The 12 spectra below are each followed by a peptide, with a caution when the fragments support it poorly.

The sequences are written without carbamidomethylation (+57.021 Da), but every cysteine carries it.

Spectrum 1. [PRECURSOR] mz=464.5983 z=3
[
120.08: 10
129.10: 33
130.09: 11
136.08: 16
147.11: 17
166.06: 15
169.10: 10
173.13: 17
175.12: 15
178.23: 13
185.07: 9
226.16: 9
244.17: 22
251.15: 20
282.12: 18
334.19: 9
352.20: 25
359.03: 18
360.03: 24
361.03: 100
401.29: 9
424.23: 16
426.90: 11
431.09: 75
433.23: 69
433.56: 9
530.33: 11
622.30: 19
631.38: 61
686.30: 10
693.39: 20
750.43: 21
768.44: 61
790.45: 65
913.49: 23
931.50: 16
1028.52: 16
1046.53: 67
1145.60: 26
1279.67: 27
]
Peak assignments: y1 147.11, y6 693.39, y7 790.45, y11(3+) 426.90, b2 251.15, b3 352.20, y1-H2O 129.10, y1-NH3 130.09, b3-H2O 334.19, immonium F 120.08
Call: IHTIHPGTFLQK
Probability: 0.90

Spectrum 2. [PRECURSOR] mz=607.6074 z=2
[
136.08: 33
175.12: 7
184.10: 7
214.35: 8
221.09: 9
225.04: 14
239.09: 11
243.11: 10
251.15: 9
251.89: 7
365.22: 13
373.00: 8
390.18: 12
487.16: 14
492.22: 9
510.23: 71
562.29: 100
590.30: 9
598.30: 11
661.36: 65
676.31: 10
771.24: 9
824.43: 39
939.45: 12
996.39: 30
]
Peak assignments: no assignments
Call: no peptide assigned

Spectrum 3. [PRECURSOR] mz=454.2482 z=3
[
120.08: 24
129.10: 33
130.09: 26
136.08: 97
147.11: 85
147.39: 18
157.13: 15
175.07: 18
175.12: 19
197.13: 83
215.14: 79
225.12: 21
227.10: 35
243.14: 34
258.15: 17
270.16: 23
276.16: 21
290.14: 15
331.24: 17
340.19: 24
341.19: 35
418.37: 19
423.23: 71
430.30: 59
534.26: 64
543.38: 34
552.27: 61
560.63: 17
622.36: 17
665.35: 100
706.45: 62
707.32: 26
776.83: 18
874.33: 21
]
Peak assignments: no assignments
Call: no reliable match

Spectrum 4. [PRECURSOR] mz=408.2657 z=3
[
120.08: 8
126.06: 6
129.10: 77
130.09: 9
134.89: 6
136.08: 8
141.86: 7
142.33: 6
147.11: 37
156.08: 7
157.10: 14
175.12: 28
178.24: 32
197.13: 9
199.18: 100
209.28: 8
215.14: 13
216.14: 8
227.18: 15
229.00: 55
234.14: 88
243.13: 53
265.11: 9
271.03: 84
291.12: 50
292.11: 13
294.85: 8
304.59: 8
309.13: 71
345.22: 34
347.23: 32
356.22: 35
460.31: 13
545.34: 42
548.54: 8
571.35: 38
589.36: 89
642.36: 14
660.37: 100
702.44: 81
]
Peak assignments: no assignments
Call: no peptide assigned

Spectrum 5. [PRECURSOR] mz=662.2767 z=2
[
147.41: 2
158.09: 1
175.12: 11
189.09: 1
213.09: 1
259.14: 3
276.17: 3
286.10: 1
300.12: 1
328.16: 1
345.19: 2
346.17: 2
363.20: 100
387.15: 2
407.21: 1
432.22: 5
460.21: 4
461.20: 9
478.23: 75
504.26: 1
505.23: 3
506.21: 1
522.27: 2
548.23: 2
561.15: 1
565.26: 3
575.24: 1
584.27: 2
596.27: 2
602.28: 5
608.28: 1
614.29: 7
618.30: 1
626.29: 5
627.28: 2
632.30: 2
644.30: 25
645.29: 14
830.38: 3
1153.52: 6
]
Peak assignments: no assignments
Call: unidentified

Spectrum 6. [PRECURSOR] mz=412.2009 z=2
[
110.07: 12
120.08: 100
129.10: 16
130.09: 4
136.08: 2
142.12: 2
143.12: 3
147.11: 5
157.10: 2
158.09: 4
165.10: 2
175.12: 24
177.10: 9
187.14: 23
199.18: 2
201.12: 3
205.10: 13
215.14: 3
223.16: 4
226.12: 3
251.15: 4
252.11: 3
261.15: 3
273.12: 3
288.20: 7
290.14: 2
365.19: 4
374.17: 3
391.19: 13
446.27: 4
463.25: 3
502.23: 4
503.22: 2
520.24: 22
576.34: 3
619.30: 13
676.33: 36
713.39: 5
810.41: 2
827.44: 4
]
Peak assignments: y1 175.12, y2 290.14, y3 391.19, y4 520.24, y5 619.30, y6 676.33, b2 205.10, y1-NH3 158.09, y2-NH3 273.12, y3-NH3 374.17, y4-H2O 502.23, y4-NH3(2+) 252.11, a2 177.10, internal GV-CO 129.10, internal GV 157.10, immonium F 120.08
Call: FGVETDR
Probability: 0.95

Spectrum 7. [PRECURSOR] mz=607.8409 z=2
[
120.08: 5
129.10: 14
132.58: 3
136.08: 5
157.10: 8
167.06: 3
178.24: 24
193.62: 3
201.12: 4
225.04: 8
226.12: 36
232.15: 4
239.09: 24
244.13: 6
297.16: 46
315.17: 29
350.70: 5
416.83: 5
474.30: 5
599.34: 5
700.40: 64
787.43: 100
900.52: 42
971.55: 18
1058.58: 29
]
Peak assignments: no assignments
Call: no reliable match

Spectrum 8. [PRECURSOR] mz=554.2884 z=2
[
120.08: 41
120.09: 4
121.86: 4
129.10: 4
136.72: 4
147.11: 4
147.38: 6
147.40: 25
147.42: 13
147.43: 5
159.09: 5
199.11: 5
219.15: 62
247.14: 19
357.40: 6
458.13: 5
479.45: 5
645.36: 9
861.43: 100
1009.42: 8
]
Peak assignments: no assignments
Call: no peptide assigned

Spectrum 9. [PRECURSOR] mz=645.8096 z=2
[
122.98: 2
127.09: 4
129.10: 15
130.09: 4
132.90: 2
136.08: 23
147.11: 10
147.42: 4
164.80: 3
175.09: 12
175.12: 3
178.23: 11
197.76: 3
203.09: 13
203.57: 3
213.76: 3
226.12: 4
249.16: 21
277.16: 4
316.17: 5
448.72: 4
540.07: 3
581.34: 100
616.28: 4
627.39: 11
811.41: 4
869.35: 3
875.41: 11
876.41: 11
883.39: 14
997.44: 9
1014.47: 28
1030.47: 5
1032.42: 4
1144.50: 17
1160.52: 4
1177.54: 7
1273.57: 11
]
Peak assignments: y1 147.11, y8 1014.47, y9 1177.54, b2 277.16, b7 883.39, b8 1030.47, b9 1144.50, y1-H2O 129.10, y1-NH3 130.09, y8-NH3 997.44, y9-NH3 1160.52, a2 249.16, immonium Y 136.08
Call: LYYDRGDFNK
Probability: 0.90

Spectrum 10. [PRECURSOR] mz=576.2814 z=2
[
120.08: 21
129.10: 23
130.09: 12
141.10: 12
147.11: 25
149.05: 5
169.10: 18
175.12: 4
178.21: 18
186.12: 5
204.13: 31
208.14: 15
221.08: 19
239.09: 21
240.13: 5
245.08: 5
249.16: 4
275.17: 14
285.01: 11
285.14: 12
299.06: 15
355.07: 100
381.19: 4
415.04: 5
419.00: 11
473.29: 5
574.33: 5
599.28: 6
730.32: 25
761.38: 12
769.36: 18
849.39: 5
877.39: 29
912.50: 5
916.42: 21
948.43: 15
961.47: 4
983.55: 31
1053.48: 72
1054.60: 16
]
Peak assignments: no assignments
Call: no peptide assigned

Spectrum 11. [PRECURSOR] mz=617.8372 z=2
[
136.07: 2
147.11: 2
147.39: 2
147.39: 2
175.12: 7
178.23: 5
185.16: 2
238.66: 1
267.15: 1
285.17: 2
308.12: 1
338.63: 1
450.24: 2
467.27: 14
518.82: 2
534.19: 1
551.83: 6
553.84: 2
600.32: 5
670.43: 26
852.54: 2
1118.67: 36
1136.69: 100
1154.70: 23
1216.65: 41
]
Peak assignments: no assignments
Call: no reliable match

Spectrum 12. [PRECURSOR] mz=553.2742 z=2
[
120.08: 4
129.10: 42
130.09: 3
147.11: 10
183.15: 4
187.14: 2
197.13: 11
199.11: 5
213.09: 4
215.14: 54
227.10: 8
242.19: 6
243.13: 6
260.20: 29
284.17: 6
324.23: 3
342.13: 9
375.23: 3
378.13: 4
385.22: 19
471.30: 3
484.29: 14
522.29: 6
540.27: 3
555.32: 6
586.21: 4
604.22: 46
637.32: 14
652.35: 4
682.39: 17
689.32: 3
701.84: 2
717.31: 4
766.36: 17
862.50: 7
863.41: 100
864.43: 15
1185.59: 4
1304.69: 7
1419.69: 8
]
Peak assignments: y1 147.11, y2 260.20, y3 375.23, y4 522.29, y5 637.32, y6 766.36, y7 863.41, b2 243.13, y1-H2O 129.10, y1-NH3 130.09, y2-H2O 242.19, a2 215.14, internal PE-CO 199.11, internal PE 227.10, internal PED 342.13, internal DFD 378.13, internal PEDFD 604.22, internal PEDFDI 717.31, immonium F 120.08
Call: EIPEDFDIK
Probability: 0.99

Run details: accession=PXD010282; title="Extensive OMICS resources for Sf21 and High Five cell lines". Organisms in this study: Spodoptera frugiperda and Trichoplusia ni. Protease: trypsin. Where isotope peaks gave a fragment's charge, it was converted to its singly charged m/z.